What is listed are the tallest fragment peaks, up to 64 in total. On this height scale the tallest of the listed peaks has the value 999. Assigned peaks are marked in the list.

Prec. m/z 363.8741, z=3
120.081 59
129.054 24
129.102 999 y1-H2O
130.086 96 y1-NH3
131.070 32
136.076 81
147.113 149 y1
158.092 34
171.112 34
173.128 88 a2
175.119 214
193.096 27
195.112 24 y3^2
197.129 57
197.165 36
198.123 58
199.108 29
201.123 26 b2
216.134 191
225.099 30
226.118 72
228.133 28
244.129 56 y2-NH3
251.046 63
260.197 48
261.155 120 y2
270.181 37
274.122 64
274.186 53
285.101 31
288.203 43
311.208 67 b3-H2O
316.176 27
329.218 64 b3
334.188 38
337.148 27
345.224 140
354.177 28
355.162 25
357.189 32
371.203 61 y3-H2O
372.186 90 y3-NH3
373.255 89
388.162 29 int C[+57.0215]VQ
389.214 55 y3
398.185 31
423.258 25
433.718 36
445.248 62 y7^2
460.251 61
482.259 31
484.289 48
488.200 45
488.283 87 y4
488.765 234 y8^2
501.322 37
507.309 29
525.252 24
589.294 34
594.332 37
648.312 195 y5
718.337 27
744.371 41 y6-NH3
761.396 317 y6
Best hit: LSKLC[+57.0215]VQNK 0.99
Chemical formula: C46H84N14O14S
Monoisotopic mass: 1088.6012 Da
Error: -0.7 ppm
Intensity explained: 56%
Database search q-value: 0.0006
Source protein: Inositol 1,4,5-trisphosphate-gated calcium channel ITPR2 (Itpr2, Q9Z329)
Protein positions: 1189-1197
Taxon: Mus musculus
Order taken from the database: none

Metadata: Sampled organism(s): Mus musculus. Recorded for this sample: material: testis lysate; treatment: immunoprecipitation with anti-SMG7. Digestion protease: trypsin. MS/MS on LTQ Orbitrap Elite, fragmentation by HCD.